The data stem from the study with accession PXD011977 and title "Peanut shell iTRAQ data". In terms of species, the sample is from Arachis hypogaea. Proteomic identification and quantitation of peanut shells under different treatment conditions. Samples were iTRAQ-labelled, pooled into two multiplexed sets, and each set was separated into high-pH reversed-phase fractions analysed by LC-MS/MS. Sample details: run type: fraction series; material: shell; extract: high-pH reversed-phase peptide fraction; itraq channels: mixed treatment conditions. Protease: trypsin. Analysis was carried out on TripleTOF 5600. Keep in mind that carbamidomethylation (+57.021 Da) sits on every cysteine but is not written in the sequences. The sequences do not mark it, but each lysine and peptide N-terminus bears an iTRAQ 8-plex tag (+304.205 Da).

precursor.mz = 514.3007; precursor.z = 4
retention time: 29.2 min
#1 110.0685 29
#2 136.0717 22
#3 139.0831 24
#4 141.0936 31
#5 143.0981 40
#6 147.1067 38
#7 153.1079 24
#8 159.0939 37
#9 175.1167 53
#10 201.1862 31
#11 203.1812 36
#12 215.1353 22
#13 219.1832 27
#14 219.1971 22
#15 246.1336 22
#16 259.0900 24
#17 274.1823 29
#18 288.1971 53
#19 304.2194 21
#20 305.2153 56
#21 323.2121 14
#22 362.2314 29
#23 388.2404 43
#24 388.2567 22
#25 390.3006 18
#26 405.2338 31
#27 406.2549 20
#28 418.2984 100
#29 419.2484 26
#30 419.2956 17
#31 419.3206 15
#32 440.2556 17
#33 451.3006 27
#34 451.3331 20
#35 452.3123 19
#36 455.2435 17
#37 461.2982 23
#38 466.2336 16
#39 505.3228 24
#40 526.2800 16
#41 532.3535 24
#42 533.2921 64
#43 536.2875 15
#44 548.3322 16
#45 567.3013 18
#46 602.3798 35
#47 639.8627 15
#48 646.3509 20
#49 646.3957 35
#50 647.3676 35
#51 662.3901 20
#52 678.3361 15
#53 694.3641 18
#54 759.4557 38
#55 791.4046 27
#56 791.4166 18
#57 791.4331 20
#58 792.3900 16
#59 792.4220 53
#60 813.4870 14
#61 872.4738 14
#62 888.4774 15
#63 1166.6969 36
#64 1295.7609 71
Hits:
1. TVNKDELLQMVR (secure, 99%)
Mods: only the fixed ones
Chemical formula: C75[13C]14H156N24[15N]2O26S
Theoretical neutral mass: 2053.1815 Da
Mass error: -3.8 ppm
Matched intensity: 22%
Bonds covered: 8 of 11
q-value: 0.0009
Observed mass: 2053.174 Da
Stretches of unproven order: N3-D5
What each peak is: 175.1167 y1, 274.1823 y2, 405.2338 y3, 406.2549 b1, 505.3228 b2, 533.2921 y4, 639.8627 b6-NH3^2, 759.4557 y6, 791.4166 int. NKDE, 1166.6969 b5, 1295.7609 b6